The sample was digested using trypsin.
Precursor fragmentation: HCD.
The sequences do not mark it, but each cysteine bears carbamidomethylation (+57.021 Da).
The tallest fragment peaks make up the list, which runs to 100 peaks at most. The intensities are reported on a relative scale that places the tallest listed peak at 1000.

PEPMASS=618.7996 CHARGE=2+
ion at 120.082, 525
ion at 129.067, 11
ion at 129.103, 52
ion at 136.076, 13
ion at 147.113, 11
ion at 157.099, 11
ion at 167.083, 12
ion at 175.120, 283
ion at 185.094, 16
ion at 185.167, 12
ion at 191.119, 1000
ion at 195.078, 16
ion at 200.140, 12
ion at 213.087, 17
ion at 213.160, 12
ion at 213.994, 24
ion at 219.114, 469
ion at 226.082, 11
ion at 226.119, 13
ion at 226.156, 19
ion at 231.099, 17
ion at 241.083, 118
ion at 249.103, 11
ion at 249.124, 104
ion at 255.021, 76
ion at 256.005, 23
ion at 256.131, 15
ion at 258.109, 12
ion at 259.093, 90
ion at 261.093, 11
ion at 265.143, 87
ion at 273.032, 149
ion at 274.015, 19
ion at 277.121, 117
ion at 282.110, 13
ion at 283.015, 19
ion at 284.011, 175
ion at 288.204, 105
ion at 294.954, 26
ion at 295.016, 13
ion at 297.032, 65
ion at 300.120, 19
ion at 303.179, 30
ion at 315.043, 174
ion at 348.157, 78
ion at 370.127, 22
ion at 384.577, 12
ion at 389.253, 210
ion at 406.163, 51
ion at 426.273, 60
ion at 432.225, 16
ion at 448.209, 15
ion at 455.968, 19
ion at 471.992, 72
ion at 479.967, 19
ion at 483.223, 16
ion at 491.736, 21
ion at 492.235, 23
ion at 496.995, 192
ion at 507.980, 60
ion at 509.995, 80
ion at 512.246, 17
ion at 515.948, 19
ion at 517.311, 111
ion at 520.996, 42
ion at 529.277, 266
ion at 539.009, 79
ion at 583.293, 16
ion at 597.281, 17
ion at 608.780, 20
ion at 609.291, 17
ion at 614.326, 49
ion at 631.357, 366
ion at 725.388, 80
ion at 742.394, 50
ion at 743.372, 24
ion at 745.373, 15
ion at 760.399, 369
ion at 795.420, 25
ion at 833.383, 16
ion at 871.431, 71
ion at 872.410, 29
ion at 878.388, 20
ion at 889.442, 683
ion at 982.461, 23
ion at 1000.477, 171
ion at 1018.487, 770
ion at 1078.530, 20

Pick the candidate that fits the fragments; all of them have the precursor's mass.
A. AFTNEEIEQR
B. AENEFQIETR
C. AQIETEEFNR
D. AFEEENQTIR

Option D: AFEEENQTIR. Per candidate, the matched b and y ions number 5 for A, 1 for B, 1 for C and 10 for D.

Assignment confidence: confident, 99%
Annotation:
191.119: a_2
1018.487: y_8
889.442: y_7
120.082: imm F
219.114: b_2
760.399: y_6
631.357: y_5
175.120: y_1
389.253: y_3
1000.477: y_8-18
241.083: int(EE-18)
277.121: int(FE)
517.311: y_4
288.204: y_2
249.124: int(FE-28)
259.093: int(EE)
348.157: b_3
871.431: y_7-18
406.163: int(FEE)
742.394: y_6-18
614.326: y_5-17
872.410: y_7-17
743.372: y_6-17
231.099: int(EE-28)